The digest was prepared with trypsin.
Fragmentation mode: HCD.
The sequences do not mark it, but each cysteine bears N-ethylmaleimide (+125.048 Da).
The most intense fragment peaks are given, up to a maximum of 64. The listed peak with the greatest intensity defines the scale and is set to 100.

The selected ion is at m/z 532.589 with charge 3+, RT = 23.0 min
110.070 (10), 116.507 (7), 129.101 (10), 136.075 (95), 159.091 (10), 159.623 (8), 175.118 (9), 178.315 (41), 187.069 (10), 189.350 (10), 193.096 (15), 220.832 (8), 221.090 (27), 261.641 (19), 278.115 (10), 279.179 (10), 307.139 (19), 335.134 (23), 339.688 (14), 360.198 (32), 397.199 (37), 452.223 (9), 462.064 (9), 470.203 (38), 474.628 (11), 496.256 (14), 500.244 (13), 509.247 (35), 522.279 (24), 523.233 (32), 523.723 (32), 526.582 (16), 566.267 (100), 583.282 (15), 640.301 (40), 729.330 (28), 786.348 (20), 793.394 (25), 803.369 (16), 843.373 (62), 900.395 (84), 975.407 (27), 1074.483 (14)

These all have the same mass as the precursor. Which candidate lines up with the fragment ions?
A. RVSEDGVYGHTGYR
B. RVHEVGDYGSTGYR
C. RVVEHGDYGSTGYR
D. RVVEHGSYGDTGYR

Choose B, RVHEVGDYGSTGYR. Matches among the b and y ions: 2 for A, 12 for B, 9 for C and 4 for D.

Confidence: almost certain, 99%
Fragment ions: 110.07: immonium H, 136.08: immonium Y, 175.12: y1, 193.10: int. YG-CO, 221.09: int. YG, 261.64: b4 2+, 339.69: b6 2+, 397.20: b7 2+, 496.26: y4, 522.28: b4, 526.58: precursor-H2O 3+, 566.27: y5-NH3, 583.28: y5, 640.30: y6, 786.35: y7-NH3, 793.39: b7, 803.37: y7, 900.40: y8-H2O, 975.41: y9, 1074.48: y10